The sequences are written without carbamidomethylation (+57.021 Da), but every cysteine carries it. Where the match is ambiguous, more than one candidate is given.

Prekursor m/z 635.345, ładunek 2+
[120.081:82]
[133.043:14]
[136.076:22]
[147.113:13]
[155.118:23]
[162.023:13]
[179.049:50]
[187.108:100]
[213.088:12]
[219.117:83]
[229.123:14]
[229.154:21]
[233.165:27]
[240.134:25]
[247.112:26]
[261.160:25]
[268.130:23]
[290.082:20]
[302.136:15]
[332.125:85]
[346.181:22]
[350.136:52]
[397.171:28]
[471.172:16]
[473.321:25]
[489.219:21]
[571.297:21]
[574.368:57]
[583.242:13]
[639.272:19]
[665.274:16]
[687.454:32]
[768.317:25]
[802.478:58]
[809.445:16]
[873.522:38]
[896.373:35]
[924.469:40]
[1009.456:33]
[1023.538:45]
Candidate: [Gln->pyro-Glu]-QGVEADITGLRK (very strong, 99%)
Mods: cyclisation to pyroglutamate on the N-terminus
Calculated mass: 1268.6725 Da
Share of listed intensity explained: 24%
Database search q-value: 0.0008
Measured neutral mass: 1268.675 Da
Peaks accounted for:
  147.11 y1
  240.13 a3
  268.13 b3
  397.17 b4
  473.32 y4
  574.37 y5
  583.24 b6
  687.45 y6
  802.48 y7
  873.52 y8
Probable second peptide in the scan: FLIQEGYEDR (2+, m/z 635.31): b2 261.16, y5 639.27, y6 768.32, y7 896.37, y8 1009.46

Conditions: organism=Danio rerio. Sample details: material: gut; genotype: wild type. Proteolysis was carried out with trypsin. The spectra come from Orbitrap Exploris 480, and fragmentation was by HCD.